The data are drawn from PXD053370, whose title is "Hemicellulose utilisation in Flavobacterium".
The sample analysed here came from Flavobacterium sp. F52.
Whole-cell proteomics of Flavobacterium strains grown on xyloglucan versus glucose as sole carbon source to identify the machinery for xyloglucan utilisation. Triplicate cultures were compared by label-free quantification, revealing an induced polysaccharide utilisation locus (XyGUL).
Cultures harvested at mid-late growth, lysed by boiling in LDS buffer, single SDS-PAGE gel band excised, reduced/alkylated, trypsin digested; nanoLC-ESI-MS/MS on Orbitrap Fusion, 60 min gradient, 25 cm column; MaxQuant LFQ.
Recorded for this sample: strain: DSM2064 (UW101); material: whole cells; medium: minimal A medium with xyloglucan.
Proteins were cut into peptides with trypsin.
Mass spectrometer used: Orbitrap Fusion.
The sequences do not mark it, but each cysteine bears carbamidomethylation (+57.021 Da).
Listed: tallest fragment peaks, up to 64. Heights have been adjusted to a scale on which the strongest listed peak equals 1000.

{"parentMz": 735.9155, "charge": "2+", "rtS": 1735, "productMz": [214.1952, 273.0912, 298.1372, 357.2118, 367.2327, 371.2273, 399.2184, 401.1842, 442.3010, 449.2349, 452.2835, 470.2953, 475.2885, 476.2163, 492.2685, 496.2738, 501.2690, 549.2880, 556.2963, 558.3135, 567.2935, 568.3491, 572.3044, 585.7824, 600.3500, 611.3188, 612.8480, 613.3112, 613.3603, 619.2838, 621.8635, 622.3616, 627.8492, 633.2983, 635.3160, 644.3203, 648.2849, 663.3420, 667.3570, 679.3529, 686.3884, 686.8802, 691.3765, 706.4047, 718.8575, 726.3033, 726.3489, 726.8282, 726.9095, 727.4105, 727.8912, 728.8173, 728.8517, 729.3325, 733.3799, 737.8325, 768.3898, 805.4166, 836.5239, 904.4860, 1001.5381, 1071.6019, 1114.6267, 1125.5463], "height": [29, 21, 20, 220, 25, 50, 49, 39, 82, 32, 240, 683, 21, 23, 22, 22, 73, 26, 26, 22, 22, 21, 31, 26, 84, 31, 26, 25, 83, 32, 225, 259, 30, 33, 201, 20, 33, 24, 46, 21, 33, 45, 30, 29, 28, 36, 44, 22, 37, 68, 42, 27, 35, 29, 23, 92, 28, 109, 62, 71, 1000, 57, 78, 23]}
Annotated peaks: 449.2349 is y4, 635.3160 is y5 +W, 805.4166 is y7 +AV, 904.4860 is y8 +V, 1001.5381 is y9 +P, 501.2690 is y9 2+, 1114.6267 is y10 +L, 621.8635 is y11 2+ +K, 686.3884 is y12 2+ +E, 357.2118 is b3 +VEK, 470.2953 is b4 +L, 836.5239 is b8, 492.2685 is y9-H2O 2+, 452.2835 is b4-H2O, 442.3010 is a4, 726.9095 is prec-H2O 2+, 727.4105 is prec-NH3 2+, 367.2327 is internal-PVAV, 371.2273 is internal-EKL, 667.3570 is internal-PVAVWN, 622.3616 is y11 2+ M+1
Match: VEKLPVAVWNTSK
Match confidence: 99%
Calculated monoisotopic mass: 1469.8242 Da
Explained intensity: 72%